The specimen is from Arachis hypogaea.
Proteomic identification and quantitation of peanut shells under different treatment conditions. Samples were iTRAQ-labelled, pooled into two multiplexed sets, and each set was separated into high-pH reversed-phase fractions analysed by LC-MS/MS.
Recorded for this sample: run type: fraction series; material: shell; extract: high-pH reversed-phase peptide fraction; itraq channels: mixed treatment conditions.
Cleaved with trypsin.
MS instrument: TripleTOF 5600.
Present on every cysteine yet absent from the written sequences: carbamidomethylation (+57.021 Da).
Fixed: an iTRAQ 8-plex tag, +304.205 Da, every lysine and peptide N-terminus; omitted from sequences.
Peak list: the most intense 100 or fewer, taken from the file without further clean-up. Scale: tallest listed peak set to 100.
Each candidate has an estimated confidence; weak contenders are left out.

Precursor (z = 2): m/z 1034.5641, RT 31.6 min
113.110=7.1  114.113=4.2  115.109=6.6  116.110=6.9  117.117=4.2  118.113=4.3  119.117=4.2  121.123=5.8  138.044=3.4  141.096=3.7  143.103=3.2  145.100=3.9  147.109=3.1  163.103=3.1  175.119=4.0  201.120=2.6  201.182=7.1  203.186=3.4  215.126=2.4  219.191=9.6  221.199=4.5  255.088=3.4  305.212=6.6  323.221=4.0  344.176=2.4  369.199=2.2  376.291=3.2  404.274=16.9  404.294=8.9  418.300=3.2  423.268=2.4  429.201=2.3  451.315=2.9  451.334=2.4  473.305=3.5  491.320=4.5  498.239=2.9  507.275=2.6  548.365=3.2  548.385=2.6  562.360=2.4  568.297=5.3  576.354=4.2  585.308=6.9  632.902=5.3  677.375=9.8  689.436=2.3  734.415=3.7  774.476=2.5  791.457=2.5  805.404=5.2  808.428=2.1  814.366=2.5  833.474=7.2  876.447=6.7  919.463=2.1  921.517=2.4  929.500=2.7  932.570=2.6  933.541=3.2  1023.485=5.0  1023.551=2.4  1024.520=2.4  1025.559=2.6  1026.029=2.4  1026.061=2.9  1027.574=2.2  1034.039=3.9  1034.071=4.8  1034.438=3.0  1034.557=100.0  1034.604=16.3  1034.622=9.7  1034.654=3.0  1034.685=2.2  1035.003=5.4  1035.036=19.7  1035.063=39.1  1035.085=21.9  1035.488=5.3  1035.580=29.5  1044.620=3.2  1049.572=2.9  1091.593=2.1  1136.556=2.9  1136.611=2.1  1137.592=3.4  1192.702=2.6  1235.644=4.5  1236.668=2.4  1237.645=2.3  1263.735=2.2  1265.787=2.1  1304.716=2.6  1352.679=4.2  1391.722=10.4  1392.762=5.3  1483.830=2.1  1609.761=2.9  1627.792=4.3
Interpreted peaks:
mz,ion
175.119,y(1) +R
585.308,y(5)
805.404,y(7) +GY
876.447,y(8) +A
1023.485,y(9) +F
1235.644,y(11) +VI
1391.722,y(13) +GV
404.274,b(1) +V
491.320,b(2) +S
562.360,b(3) +A
677.375,b(4) +D
833.474,b(6) +GV
1192.702,b(9) +VIF
1263.735,b(10) +A
1483.830,b(12) +GY
473.305,b(2)-18
376.291,a(1)
1025.559,p-18^2
1026.029,p-17^2
1034.557,p^2
305.212,tag ion
113.110,tag reporter
114.113,tag reporter
115.109,tag reporter
116.110,tag reporter
117.117,tag reporter
118.113,tag reporter
119.117,tag reporter
121.123,tag reporter
1026.061,p-18^2 iso1
Suggested sequence: VSADGVVIFAGYPGQQR
Confidence in the match: secure, 99%
PTMs: only the fixed ones | Molecular formula: C86[13C]7H146N25[15N]O27 | Calculated mass: 2067.1056 Da | Mass error: +3.9 ppm | Intensity explained: 42% | Bonds covered: 10 of 16 | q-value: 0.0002 | Protein: Pectin methylesterase (Ahy_B10g100822, A0A444WXS9) | Residues: 183-199